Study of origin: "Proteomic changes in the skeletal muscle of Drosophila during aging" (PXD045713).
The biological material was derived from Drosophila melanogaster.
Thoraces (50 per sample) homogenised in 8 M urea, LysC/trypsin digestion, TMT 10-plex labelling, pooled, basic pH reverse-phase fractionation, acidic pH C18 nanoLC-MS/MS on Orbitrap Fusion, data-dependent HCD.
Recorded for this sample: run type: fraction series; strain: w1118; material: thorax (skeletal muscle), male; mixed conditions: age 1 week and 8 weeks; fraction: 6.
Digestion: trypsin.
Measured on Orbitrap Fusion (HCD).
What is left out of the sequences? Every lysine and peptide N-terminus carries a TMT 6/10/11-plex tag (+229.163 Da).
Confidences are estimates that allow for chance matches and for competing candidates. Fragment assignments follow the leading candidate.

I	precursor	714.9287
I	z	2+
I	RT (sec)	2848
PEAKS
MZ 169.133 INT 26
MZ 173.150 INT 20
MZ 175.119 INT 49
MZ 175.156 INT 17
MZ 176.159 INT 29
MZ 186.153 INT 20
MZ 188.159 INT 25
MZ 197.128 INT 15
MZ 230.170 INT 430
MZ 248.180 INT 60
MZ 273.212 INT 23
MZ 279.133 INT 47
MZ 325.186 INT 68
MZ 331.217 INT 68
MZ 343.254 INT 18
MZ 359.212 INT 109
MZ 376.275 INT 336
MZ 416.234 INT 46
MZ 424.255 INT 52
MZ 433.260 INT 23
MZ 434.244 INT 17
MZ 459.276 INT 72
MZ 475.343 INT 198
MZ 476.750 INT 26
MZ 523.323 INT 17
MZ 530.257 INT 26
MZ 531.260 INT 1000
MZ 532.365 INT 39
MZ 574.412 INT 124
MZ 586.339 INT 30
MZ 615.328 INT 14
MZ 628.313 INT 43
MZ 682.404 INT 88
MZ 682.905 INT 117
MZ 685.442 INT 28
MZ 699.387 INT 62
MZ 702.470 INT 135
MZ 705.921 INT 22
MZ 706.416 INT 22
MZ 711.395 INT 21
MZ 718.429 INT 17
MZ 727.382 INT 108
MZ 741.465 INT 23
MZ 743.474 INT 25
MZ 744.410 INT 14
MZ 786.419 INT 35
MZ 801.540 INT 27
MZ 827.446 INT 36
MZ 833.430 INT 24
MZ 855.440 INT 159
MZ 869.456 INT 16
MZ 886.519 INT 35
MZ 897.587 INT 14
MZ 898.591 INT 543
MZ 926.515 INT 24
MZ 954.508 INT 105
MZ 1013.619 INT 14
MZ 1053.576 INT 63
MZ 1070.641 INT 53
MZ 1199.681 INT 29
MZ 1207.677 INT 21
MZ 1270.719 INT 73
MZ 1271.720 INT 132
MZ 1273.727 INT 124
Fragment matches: 376.275 = y1 +K; 475.343 = y2 +V; 574.412 = y3 +V; 702.470 = y4 +Q; 801.540 = y5 +V; 898.591 = y6 +P; 1013.619 = y7 +D; 1070.641 = y8 +G; 359.212 = b1 +E; 416.234 = b2 +G; 531.260 = b3 +D; 628.313 = b4 +P; 727.382 = b5 +V; 855.440 = b6 +Q; 954.508 = b7 +V; 1053.576 = b8 +V; 685.442 = y4-17; 331.217 = a1; 699.387 = a5; 827.446 = a6; 926.515 = a7; 705.921 = p-18^2+; 706.416 = p-17^2+; 169.133 = internal PV-28; 197.128 = internal PV; 325.186 = internal PVQ; 424.255 = internal PVQV; 523.323 = internal PVQVV; 230.170 = whole tag
Best candidate: EGDPVQVVK
ID confidence: confident, 99%
Other contenders: none found
Modified residues: only the fixed ones
Chemical formula: C58[13C]8H111N13[15N]2O19
Precursor mass error: +2.7 ppm
Explained intensity: 74%
From protein: Glutamate-gated chloride channel (GluClalpha, Q94900)